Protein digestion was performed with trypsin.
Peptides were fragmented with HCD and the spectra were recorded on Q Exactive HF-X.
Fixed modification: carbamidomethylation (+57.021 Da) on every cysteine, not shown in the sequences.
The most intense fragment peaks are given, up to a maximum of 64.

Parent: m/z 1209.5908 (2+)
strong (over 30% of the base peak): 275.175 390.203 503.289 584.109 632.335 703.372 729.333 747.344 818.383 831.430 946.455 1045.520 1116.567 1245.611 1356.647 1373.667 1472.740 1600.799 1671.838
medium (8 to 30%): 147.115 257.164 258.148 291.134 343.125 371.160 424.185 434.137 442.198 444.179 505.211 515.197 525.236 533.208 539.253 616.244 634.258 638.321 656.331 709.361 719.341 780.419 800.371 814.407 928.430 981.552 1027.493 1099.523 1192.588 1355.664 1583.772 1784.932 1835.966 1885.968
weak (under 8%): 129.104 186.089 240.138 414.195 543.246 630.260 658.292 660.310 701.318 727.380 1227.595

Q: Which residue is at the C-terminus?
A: Lysine (K).

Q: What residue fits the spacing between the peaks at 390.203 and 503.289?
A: Delta = 113.086; match: leucine or isoleucine (L/I) (residue mass 113.084).

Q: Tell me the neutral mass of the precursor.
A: 2417.167 Da = 2 × (m/z − 1.00728).

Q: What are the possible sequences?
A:
* ASDCVTLAQVQEAVDQAEIDQK, confident

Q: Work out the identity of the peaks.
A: y1-18 129.104; y1 147.115; y2-18 257.164; y2-17 258.148; y2 275.175; y3 390.203; b4 434.137; int DQAE 444.179; y4 503.289; a5 505.211; b5-18 515.197; b5 533.208; b6-18 616.244; y5 632.335; b6 634.258; y6 703.372; b7-18 729.333; b7 747.344; b8-18 800.371; y7-17 814.407; b8 818.383; y7 831.430; b9-18 928.430; y8 946.455; b10-18 1027.493; y9 1045.520; y10 1116.567; y11-18 1227.595; y11 1245.611; y12-18 1355.664; y12-17 1356.647; y12 1373.667; y13 1472.740; y14-17 1583.772; y14 1600.799; y15 1671.838; y16 1784.932; y17 1885.968

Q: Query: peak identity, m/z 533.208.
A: The signal at m/z 533.208 is annotated b5: the first 5 residues (ASDCV), charge 1+.

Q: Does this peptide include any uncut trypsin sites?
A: Zero missed sites.